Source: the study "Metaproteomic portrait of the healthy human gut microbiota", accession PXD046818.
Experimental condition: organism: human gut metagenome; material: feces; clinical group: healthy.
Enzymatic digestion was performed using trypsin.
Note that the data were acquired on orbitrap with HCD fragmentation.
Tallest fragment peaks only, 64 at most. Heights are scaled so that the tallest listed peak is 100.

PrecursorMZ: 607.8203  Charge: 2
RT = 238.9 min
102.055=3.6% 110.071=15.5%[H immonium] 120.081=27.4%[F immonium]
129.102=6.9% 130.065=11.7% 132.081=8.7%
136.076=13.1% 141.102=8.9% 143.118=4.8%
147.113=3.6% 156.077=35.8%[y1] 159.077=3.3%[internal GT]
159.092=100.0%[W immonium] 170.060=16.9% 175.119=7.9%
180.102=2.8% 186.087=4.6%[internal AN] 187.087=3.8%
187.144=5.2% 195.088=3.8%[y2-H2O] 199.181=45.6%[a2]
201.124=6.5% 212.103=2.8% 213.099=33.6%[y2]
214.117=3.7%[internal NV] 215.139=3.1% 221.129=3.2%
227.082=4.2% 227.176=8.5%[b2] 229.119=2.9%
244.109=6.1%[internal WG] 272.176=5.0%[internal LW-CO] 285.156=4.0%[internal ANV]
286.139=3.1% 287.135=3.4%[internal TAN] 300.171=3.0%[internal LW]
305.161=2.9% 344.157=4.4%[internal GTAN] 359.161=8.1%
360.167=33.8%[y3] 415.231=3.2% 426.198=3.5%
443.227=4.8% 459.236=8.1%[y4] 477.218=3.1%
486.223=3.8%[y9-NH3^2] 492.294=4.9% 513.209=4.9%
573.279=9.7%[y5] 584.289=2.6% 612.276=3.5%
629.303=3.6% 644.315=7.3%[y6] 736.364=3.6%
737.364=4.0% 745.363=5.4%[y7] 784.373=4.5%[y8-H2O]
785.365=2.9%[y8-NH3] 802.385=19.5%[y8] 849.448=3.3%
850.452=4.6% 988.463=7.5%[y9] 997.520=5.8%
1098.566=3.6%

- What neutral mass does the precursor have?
  Evaluating 2 × (m/z − 1.00728) gives 1213.626 Da.

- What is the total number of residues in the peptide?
  Peptide length = 11 residues.

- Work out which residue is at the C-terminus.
  The residue is histidine (H).

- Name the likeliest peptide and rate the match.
  LLWGTANVFGH - secure

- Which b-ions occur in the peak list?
  b2.

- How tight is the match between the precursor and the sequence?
  Using the theoretical m/z of 607.8195, one obtains an error of +1.4 ppm.